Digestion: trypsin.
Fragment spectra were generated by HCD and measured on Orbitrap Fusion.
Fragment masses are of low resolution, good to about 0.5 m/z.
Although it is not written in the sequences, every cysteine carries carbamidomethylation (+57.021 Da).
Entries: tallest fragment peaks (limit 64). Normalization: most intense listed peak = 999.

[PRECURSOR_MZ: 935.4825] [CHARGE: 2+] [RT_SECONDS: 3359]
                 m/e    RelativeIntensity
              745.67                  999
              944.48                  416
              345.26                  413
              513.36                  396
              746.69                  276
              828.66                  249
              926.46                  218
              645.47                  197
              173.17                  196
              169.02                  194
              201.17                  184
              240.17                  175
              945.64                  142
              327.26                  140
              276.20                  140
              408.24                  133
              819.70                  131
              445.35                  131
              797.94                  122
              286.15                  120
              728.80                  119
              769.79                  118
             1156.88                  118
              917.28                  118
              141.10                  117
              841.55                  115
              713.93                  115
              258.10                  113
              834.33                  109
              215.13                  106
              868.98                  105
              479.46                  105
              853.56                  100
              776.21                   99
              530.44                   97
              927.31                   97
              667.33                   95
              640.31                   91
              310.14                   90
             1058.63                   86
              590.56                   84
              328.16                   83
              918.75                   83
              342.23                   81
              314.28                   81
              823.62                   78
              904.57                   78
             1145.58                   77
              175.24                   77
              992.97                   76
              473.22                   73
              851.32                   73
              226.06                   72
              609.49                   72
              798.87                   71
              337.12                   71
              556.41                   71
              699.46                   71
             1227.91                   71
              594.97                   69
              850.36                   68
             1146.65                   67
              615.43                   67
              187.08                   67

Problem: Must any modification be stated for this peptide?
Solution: No modification to report.

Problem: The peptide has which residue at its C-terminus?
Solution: The residue is lysine (K).

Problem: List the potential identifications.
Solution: {"TIAEDLATHSAGLGASVEK": "99%"}

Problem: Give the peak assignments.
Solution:
| m/z | ion |
|---|---|
| 276.20 | y2 +EK |
| 590.56 | y6 |
| 918.75 | y10 |
| 1227.91 | y13 +ATH |
| 828.66 | y17(2+) |
| 215.13 | b2 +TI |
| 286.15 | b3 +A |
| 530.44 | b5 +ED |
| 445.35 | y4-NH3 |
| 187.08 | a2 |
| 615.43 | a6 |
| 258.10 | a3 or y2-H2O |
| 926.46 | prec-H2O(2+) |

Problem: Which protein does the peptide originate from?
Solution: Histidine kinase (BK022_01285, A0A1S1PA16), residues 463 to 481; the same sequence is also encoded elsewhere (other genes: 1).